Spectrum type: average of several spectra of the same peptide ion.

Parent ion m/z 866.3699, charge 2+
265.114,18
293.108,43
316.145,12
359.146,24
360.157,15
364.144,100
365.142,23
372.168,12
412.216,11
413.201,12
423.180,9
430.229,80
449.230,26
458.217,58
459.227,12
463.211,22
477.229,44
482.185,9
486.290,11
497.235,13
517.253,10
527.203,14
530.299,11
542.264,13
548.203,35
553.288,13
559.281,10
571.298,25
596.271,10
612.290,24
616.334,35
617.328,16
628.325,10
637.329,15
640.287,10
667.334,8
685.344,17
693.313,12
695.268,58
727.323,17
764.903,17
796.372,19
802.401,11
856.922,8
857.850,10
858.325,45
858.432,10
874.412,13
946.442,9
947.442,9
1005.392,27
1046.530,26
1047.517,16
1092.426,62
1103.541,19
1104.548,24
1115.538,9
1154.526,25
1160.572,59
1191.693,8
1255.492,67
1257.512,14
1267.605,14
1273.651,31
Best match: YEAIYSFYFGDYGH [99%]
Formula: C85H102N16O24
Calculated monoisotopic mass: 1730.7253 Da
Fragment ions: b3 at 364.144, y10 at 1255.492, y9 at 1092.426, y6 at 695.268, y7 at 858.325, b4 at 477.229, b2 at 293.108, y5 at 548.203, y8 at 1005.392, a4 at 449.230, a5 at 612.290, b3 13C at 365.142, a2 at 265.114, b6 at 727.323, b4-H2O at 459.227, b5 at 640.287, p-NH3++ at 857.850

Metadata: Species: Zea mays. Precursor fragmentation: CID.